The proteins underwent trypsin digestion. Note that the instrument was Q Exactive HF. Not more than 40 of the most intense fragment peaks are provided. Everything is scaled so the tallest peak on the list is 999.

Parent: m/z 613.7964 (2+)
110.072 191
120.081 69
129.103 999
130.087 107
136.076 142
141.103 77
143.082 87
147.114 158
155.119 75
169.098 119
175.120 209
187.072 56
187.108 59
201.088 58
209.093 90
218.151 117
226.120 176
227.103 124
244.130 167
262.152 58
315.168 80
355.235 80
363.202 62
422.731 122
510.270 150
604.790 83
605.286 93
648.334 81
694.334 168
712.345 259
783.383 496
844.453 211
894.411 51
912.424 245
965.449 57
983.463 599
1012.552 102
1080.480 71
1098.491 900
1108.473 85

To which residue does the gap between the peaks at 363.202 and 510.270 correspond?
A difference of 147.068 is observed; it matches phenylalanine (F), residue mass 147.068.

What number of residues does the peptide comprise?
Length: 10 residues.

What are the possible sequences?
KDAEAW[Oxidation]FTSR - 90%

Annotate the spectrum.
y1 (175.120) | y2 (262.152) | y3 (363.202) | y4 (510.270) | y5 (712.345) | y6 (783.383) | y7 (912.424) | y8 (983.463) | y9 (1098.491) | b2 (244.130) | b3 (315.168) | b8 (965.449) | y5-H2O (694.334) | y7-H2O (894.411) | y9-H2O (1080.480) | b2-H2O (226.120) | b2-NH3 (227.103) | parent-H2O^2 (604.790) | parent-NH3^2 (605.286) | internal-DA (187.072) | internal-AE (201.088) | Imm-F (120.081)

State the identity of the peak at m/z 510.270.
What appears at m/z 510.270 is y4, namely the last 4 residues (FTSR), charge 1+.

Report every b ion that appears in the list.
b2, b3 and b8.